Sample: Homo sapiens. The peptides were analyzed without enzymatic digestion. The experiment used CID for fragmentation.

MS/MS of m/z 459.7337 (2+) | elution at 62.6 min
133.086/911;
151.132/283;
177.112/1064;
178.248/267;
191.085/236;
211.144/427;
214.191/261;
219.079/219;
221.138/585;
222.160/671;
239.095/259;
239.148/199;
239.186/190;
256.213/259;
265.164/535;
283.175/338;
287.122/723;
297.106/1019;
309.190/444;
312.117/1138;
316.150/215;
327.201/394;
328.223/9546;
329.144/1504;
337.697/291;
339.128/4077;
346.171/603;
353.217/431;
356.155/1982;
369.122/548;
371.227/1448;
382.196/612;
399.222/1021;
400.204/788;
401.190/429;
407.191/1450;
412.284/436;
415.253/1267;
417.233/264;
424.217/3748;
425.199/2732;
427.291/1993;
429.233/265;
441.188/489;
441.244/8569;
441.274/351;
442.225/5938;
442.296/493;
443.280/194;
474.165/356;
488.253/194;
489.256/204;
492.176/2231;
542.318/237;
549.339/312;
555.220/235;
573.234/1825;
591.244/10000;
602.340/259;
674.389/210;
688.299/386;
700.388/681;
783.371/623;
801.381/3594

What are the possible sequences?
SMSADVPLV
Posterior probability: 99%

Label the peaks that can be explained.
191.085 a2, 219.079 b2, 328.223 y3, 427.291 y4, 474.165 b5-H2O, 492.176 b5, 542.318 y5, 573.234 b6-H2O, 591.244 b6, 688.299 b7, 700.388 y7, 783.371 b8-H2O, 801.381 b8